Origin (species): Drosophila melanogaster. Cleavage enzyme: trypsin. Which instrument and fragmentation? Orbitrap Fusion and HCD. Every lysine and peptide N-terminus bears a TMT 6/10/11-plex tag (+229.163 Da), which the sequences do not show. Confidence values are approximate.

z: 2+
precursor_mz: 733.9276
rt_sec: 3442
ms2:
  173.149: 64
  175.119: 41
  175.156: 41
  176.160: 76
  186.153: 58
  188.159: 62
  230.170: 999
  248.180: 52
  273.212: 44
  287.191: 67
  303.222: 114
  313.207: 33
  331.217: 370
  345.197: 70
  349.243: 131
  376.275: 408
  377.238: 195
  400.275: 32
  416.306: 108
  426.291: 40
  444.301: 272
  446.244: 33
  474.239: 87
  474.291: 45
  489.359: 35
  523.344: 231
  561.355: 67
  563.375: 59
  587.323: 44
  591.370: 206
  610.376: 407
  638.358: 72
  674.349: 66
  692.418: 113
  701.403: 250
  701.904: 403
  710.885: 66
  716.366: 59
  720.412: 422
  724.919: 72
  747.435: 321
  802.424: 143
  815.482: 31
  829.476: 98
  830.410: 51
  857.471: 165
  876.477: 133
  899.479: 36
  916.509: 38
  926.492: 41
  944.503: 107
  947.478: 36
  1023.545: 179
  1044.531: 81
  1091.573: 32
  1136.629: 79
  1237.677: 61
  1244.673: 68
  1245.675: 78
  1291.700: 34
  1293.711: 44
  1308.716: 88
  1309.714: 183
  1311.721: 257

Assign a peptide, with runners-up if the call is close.
TIFEHSFK
Posterior probability: 90%
Other possibilities: none

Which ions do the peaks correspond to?
cleaved tag 230.170, b4 720.412, y1 376.275, y3 610.376, b1 331.217, y4 747.435, b2 444.301, y2 523.344, b3 591.370, y6 1023.545, b5 857.471, y5 876.477, a1 303.222, a4 692.418, a2 416.306, b6 944.503, a5 829.476, y7 1136.629, precursor-H2O²⁺ 724.919, a3 563.375, b6-H2O 926.492, b2-H2O 426.291, a6 916.509, b7 1091.573

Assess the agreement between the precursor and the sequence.
Theoretical m/z 733.9240; mass error +4.9 ppm.